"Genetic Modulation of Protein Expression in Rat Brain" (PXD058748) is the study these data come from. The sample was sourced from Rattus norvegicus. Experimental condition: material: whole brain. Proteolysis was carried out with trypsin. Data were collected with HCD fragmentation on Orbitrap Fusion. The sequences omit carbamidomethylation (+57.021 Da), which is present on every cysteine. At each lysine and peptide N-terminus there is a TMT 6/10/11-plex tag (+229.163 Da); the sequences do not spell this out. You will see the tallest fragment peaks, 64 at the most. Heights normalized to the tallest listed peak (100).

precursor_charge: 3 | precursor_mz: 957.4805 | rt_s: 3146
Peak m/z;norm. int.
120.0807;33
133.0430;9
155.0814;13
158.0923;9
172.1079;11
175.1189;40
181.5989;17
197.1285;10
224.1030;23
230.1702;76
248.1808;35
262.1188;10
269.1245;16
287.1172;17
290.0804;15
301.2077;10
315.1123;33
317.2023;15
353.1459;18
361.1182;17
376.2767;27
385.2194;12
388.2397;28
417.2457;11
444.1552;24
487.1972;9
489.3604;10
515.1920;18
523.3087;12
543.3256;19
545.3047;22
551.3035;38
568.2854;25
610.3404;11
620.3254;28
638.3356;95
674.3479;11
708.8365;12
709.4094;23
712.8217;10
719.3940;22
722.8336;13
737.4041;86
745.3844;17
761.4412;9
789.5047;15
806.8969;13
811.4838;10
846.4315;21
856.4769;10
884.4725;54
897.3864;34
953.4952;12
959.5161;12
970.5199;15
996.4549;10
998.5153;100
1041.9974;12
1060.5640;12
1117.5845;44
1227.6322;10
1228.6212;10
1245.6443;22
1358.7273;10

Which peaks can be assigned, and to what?
175.1189  y1 +R
417.2457  y3 +LE
545.3047  y4 +Q
674.3479  y5 +E
745.3844  y6 +A
846.4315  y7 +T
959.5161  y8 +L
1060.5640  y9 +T
1117.5845  y10 +G
1245.6443  y11 +Q
1358.7273  y12 +I
317.2023  b1 +S
388.2397  b2 +A
551.3035  b3 +Y
638.3356  b4 +S
737.4041  b5 +V
884.4725  b6 +F
998.5153  b7 +N
158.0923  y1-NH3
1227.6322  y11-H2O
1228.6212  y11-NH3
620.3254  b4-H2O
719.3940  b5-H2O
523.3087  a3
610.3404  a4
709.4094  a5
856.4769  a6
970.5199  a7
155.0814  int. PG
262.1188  int. FN
269.1245  int. NPG
290.0804  int. CE
315.1123  int. PGC
361.1182  int. CEA
444.1552  int. PGCE
515.1920  int. PGCEA
120.0807  F immonium
133.0430  C(cam) immonium
230.1702  intact tag

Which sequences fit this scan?
SAYSVFNPGCEAIQGTLTAEQLER
Certainty: 0.99

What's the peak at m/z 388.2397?
The signal at m/z 388.2397 corresponds to b2, namely the first 2 residues (SA), charge 1+.